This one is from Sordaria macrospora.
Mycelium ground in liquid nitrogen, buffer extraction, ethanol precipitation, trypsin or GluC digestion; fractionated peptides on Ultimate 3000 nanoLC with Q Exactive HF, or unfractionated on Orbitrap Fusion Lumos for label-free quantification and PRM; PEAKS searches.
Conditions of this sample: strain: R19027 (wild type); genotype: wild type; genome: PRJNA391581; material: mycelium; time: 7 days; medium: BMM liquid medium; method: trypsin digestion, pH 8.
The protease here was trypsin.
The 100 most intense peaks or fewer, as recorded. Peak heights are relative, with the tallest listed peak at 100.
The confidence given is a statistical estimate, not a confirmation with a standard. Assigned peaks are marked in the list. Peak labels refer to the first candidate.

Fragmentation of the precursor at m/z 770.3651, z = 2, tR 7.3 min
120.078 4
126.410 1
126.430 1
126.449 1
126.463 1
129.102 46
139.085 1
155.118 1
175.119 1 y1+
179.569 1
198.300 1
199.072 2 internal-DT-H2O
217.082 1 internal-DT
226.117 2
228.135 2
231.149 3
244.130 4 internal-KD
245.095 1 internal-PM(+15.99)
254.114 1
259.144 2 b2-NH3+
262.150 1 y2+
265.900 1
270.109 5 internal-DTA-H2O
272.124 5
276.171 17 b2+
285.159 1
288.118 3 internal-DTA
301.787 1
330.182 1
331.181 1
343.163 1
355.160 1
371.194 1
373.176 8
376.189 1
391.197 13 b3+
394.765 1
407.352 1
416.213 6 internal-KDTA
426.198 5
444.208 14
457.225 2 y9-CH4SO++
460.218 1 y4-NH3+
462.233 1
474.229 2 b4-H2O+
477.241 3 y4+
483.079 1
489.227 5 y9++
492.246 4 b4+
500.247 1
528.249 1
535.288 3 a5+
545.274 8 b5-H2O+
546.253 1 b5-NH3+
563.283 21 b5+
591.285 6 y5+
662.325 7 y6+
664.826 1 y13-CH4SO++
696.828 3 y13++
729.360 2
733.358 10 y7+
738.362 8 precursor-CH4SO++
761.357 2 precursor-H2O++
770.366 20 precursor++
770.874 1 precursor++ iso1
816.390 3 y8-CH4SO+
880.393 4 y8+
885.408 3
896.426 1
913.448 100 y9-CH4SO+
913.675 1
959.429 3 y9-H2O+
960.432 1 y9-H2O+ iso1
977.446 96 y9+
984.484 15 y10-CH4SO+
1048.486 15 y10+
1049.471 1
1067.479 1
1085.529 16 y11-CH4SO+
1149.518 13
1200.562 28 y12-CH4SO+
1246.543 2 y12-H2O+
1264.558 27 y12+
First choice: FKDTAPM(+15.99)AANTNSR (prob. 0.99)
Mods: oxidation on M7 | Precursor error: +0.6 ppm | Intensity explained: 78% | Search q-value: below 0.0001 | Taxon: Sordaria macrospora | Measured neutral mass: 1538.716 Da | Residues the ladder does not order: T11-N12